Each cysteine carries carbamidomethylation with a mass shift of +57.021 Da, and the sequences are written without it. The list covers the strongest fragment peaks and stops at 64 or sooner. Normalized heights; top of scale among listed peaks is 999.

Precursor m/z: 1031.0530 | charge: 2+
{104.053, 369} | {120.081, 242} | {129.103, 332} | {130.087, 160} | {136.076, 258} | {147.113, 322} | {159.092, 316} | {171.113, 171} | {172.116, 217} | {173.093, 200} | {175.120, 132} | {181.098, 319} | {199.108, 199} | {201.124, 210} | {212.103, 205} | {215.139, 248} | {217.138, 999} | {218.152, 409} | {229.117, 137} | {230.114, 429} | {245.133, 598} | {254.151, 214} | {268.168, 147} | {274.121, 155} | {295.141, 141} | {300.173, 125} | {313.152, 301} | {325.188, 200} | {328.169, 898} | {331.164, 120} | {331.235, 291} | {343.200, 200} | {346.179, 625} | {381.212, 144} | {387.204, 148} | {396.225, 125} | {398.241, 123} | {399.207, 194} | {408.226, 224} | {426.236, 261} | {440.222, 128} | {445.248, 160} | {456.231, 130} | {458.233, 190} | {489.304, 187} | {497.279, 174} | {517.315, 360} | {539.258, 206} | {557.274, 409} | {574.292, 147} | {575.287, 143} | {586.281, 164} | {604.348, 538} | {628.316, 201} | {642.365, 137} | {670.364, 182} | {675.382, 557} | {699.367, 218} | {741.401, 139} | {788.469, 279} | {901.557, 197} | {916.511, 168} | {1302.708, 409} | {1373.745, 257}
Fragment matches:
- 147.113: y1 +K
- 218.152: y2 +A
- 331.235: y3 +L
- 517.315: y4 +W
- 604.348: y5 +S
- 675.382: y6 +A
- 788.469: y7 +L
- 901.557: y8 +L
- 1302.708: y12
- 1373.745: y13 +A
- 245.133: b2 +ML
- 346.179: b3 +T
- 575.287: b6 +AGT
- 129.103: y1-H2O
- 130.087: y1-NH3
- 201.124: y2-NH3
- 328.169: b3-H2O
- 399.207: b4-H2O
- 456.231: b5-H2O
- 557.274: b6-H2O
- 670.364: b7-H2O
- 741.401: b8-H2O
- 217.138: a2
- 173.093: int(TA)
- 212.103: int(TAG-H2O)
- 215.139: int(LT)
- 230.114: int(TAG)
- 274.121: int(SW)
- 300.173: int(WL)
- 331.164: int(TAGT)
- 343.200: int(LTAG)
- 387.204: int(SWL)
- 104.053: M immonium
- 159.092: W immonium
Candidate: MLTAGTLAGSQELLASWLAK
Reliability: 99%
Next best: none
Calculated mass: 2060.0976 Da
Backbone bonds with an ion: 13 of 19
Protein: Woronin sorting complex protein (wsc, U9W802)
Species: Neurospora crassa
Stretches of unproven order: M1-L2, A4-T6, G9-E12

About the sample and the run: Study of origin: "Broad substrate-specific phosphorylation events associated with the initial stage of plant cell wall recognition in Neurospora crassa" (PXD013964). The material is from Neurospora crassa. Experimental condition: strain: FGSC 2489; genotype: wild type; medium: Vogel's salts, pre-grown on 2% sucrose; treatment: cellobiose; dose: 0.5%; time: 2 minute. Digestion protease: trypsin. The experiment used Q Exactive as its mass spectrometer.